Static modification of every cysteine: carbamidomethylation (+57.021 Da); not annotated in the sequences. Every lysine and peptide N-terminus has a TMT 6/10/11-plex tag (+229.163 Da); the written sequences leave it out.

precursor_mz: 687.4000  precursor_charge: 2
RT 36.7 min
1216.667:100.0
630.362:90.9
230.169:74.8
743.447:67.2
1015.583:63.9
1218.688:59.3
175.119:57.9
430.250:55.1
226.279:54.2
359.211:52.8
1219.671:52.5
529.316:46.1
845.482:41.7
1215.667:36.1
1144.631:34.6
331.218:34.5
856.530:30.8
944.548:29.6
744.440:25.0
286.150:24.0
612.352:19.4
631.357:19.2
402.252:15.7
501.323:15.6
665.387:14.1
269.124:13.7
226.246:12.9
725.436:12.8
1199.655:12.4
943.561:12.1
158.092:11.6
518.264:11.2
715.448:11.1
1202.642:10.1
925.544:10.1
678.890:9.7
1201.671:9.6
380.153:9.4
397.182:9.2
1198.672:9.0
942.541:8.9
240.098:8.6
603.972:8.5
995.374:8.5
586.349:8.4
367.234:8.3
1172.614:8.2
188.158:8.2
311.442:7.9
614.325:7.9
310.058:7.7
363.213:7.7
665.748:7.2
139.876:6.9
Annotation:
175.12,y1 +R
518.26,y4 +SQQ
631.36,y5 +L
744.44,y6 +I
845.48,y7 +T
944.55,y8 +V
1015.58,y9 +A
359.21,b1 +E
430.25,b2 +A
529.32,b3 +V
630.36,b4 +T
743.45,b5 +I
856.53,b6 +L
943.56,b7 +S
158.09,y1-NH3
286.15,y2-NH3
614.33,y5-NH3
612.35,b4-H2O
725.44,b5-H2O
925.54,b7-H2O
331.22,a1
402.25,a2
501.32,a3
715.45,a5
678.89,parent-NH3²⁺
230.17,whole tag
Putative peptide: EAVTILSQQR
Conf.: very strong, 99%
Competing matches: none found
Mods: only the fixed ones
Calculated monoisotopic mass: 1372.7877 Da
Protein match: Golgi-associated PDZ and coiled-coil motif-containing protein (GOPC, Q9HD26)
Location: 351-360
Organism: Homo sapiens

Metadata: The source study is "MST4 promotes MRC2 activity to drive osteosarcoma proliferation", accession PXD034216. Sample: Homo sapiens. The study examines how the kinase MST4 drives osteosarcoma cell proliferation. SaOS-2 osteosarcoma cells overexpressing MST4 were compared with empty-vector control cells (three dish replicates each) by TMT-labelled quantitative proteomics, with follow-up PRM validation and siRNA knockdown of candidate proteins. The proteins had been digested by trypsin. Fragmentation: HCD; instrument: Orbitrap Fusion.